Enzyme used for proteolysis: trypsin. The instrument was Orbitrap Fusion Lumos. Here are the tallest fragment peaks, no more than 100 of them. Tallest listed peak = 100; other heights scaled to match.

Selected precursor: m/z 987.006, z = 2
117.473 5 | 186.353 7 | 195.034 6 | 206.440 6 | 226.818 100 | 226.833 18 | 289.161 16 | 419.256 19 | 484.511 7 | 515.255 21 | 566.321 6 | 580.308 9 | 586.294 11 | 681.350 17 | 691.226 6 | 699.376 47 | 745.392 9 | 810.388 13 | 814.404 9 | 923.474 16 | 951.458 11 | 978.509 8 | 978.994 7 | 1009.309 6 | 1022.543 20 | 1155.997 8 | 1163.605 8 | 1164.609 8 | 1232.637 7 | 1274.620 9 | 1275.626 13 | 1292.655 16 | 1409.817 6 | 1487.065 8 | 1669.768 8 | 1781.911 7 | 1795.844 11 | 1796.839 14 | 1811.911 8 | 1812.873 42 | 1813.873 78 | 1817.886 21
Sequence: [+304.2071]-NFDEIVHDLAPENR
Certainty: high, 99%
Next best: n/a
Modified residues: a TMTpro tag on the N-terminus | Formula: C80[13C]7H134N22[15N]2O28 | Intensity explained: 40% | Bonds covered: 11 of 13 | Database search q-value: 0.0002
Ion assignments: y6 = 699.376, y4 = 515.255, b6 = 1022.543, b1 = 419.256, b3 = 681.350, y11 = 1292.655, b5 = 923.474, y2 = 289.161, b4 = 810.388, y11-NH3 = 1275.626, y5 = 586.294, y8 = 951.458, b8 = 1274.620, y7 = 814.404, b7++ = 580.308, y10 M+1 = 1164.609, y10 = 1163.605, b2 = 566.321